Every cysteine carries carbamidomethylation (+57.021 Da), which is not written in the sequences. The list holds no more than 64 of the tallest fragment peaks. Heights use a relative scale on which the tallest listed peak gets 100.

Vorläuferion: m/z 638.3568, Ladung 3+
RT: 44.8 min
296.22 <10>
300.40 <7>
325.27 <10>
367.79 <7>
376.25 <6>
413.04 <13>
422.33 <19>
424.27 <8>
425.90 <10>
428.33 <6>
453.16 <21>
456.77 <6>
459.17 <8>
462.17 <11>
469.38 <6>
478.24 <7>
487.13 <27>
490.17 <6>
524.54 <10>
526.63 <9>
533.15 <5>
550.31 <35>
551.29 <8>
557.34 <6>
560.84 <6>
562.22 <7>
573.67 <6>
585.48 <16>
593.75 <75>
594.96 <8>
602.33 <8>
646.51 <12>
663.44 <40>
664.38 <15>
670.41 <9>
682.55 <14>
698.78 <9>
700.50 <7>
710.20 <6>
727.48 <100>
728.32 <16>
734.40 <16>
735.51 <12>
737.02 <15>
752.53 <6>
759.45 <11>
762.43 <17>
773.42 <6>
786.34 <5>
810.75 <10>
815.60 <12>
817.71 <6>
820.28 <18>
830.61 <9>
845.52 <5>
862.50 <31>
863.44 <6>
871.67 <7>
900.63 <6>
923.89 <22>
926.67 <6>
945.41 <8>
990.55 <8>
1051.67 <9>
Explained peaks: y(3) = 422.33, y(4) = 550.31, y(5) = 663.44, y(6) = 734.40, y(6)++ = 367.79, y(7) = 862.50, y(8) = 990.55, y(10)++ = 593.75, b(7) = 727.48, b(8)++ = 413.04, b(10) = 1051.67, b(10)++ = 526.63, b(13)++ = 682.55, b(15)++ = 820.28, y(7)-NH3 = 845.52, y(4) iso1 = 551.29, y(5) iso1 = 664.38, b(7) iso1 = 728.32, y(7) iso1 = 863.44
Best match: GLESKVIPVQQAIQM(+15.99)QK
Estimated probability: 0.99
Modifications: oxidation on M15
Molecular formula: C83H145N23O26S
Theoretical neutral mass: 1912.0452 Da
Precursor mass error: +1.8 ppm
Protein: Uncharacterized protein (A0A8D0JYD7)
Measured neutral mass: 1912.049 Da
Order not shown by the fragments: G1-I7, Q16-K17

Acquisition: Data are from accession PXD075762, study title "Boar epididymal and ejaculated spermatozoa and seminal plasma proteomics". The specimen is from Sus scrofa domesticus. Conditions of this sample: strain: Pietrain; material: epididymal spermatozoa; health: mature fertile; fraction: gel band 17; extract: SDS extraction, SDS-PAGE in-gel tryptic digest. Enzyme used for proteolysis: trypsin. Instrument = LTQ Orbitrap Velos; fragmentation = CID. Fragments were measured at unit resolution, so match them within 0.5 m/z.